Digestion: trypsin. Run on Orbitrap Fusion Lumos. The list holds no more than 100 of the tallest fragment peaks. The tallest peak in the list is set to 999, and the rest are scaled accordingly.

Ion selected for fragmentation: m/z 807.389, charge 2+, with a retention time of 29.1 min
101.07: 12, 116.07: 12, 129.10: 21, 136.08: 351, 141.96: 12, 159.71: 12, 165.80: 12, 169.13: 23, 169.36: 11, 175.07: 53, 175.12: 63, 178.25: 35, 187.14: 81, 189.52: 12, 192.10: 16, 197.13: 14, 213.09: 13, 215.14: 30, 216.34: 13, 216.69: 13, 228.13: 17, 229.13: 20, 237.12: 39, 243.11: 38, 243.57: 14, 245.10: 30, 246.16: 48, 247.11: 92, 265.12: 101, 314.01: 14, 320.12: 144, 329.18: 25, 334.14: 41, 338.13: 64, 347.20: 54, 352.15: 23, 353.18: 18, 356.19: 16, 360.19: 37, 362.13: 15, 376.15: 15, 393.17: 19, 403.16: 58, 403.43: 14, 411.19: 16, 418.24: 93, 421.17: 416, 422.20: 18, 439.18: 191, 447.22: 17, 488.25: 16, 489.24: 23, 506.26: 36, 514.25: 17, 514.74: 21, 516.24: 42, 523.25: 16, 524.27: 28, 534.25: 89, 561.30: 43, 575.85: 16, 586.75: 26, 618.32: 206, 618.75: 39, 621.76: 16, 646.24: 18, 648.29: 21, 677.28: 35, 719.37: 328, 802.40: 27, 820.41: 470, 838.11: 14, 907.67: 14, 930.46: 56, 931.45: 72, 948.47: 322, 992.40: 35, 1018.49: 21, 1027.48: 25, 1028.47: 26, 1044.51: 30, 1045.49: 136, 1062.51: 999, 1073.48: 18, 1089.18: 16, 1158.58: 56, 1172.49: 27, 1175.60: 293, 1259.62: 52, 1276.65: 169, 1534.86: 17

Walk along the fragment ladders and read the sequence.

Neutral mass 1612.763 Da (precursor m/z 807.389, 2+).

y ladder (C-terminus first), start = water + proton (19.018):
y1 175.12: +156.10 = R
y2 246.16: +71.04 = A
y3 347.20: +101.04 = T
y4 418.24: +71.04 = A
y5 561.30: +143.06 = E(+14.02)
y6 618.32: +57.02 = G
y7 719.37: +101.05 = T
y8 820.41: +101.04 = T
y9 948.47: +128.06 = Q
y10 1062.51: +114.04 = N
y11 1175.60: +113.09 = L/I
y12 1276.65: +101.05 = T
Step from the last y ion to MH+: 337.12 = a gap of unknown composition

For the b series, read from the N-terminus and start from a proton (1.007):
b2 175.07: +174.06 = maybe S + S
b3 338.13: +163.06 = Y
b4 439.18: +101.05 = T

Reading, N- to C-terminus: [gap 174.06]YTLNQTTGE[Methyl]ATAR (unresolved stretches are given as masses). Any L could be I.

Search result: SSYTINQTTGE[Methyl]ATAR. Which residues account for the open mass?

174.06: SS, 174.064 by calculation
Its calculated mass is 1612.769 Da, and the precursor gives 1612.763.

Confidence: 0.90
Fragment matches: 101.07 immonium Q, 136.08 immonium Y, 175.07 b2, 175.12 y1, 187.14 internal TI-CO, 197.13 internal TI-H2O, 215.14 internal TI, 228.13 internal IN, 229.13 y2-NH3, 237.12 internal YT-CO, 243.11 internal NQ, 246.16 y2, 247.11 internal YT-H2O, 265.12 internal YT, 320.12 b3-H2O, 329.18 internal TIN, 334.14 internal SYT-H2O, 338.13 b3, 347.20 y3, 352.15 internal SYT, 356.19 internal INQ, 360.19 y7²⁺, 411.19 a4, 418.24 y4, 421.17 b4-H2O, 439.18 b4, 523.25 y10-NH3²⁺, 534.25 b5-H2O, 561.30 y5, 618.32 y6, 648.29 b6-H2O, 719.37 y7, 802.40 y8-H2O, 820.41 y8, 930.46 y9-H2O, 931.45 y9-NH3, 948.47 y9, 1044.51 y10-H2O, 1045.49 y10-NH3, 1062.51 y10, 1158.58 y11-NH3, 1175.60 y11, 1259.62 y12-NH3, 1276.65 y12